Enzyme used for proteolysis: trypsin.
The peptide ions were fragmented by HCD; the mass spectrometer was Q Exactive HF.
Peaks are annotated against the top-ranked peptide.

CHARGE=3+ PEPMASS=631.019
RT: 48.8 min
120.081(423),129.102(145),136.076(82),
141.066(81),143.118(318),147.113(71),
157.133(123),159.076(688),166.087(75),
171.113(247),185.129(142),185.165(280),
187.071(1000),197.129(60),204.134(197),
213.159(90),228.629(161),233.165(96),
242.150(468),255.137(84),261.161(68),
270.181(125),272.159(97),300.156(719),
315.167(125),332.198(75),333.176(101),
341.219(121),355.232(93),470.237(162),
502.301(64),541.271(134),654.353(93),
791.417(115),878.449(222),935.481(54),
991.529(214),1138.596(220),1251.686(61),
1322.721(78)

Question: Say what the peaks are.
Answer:
| m/z | ion |
|---|---|
| 147.11 | y1 +K |
| 204.13 | y2 +G |
| 333.18 | y3 +E |
| 470.24 | y4 +H |
| 541.27 | y5 +A |
| 654.35 | y6 +L |
| 791.42 | y7 +H |
| 878.45 | y8 +S |
| 991.53 | y9 +L |
| 1138.60 | y10 +F |
| 1251.69 | y11 +L |
| 1322.72 | y12 +A |
| 187.07 | b2 +DA |
| 300.16 | b3 +L |
| 129.10 | y1-H2O |
| 315.17 | y3-H2O |
| 159.08 | a2 |
| 272.16 | a3 |
| 143.12 | GI-CO internal |
| 157.13 | AL-CO internal |
| 171.11 | GI internal |
| 185.13 | AL internal |
| 185.17 | LV-CO internal |
| 213.16 | LV internal |
| 233.17 | LF-CO internal |
| 242.15 | GIA internal |
| 261.16 | LF internal |
| 270.18 | LVG internal |
| 332.20 | ALF internal |
| 341.22 | ALVG internal |
| 355.23 | GIAL internal |
| 120.08 | imm F |

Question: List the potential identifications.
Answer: DALVGIALFLSHLAHEGK
Confidence: 99%

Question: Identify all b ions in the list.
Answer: b2 and b3.